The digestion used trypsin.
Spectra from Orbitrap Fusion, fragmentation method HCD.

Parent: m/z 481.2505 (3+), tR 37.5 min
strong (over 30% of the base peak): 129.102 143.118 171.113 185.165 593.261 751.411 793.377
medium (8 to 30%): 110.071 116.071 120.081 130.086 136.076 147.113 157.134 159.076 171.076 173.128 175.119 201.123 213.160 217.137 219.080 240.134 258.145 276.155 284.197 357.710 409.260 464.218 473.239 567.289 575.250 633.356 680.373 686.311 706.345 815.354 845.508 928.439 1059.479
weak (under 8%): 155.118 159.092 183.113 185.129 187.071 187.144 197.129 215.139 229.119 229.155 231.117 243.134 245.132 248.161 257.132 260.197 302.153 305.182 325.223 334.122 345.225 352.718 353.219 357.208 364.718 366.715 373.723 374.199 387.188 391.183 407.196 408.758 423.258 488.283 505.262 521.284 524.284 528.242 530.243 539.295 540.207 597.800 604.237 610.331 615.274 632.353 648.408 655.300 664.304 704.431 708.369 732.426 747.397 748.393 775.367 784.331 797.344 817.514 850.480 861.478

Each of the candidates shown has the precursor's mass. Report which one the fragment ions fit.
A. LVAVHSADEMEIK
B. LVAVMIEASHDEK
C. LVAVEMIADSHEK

B, sequence LVAVMIEASHDEK. Matched b and y ions stand at 6 for A, 12 for B and 8 for C.

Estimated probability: 0.99
What each peak is:
147.113,y1+
276.155,y2+
391.183,y3+
528.242,y4+
615.274,y5+
686.311,y6+
815.354,y7+
928.439,y8+
1059.479,y9+
530.243,y9++
213.160,b2+
284.197,b3+
129.102,y1-H2O+
130.086,y1-NH3+
258.145,y2-H2O+
797.344,y7-H2O+
185.165,a2+
302.153,int(AVM)
110.071,imm H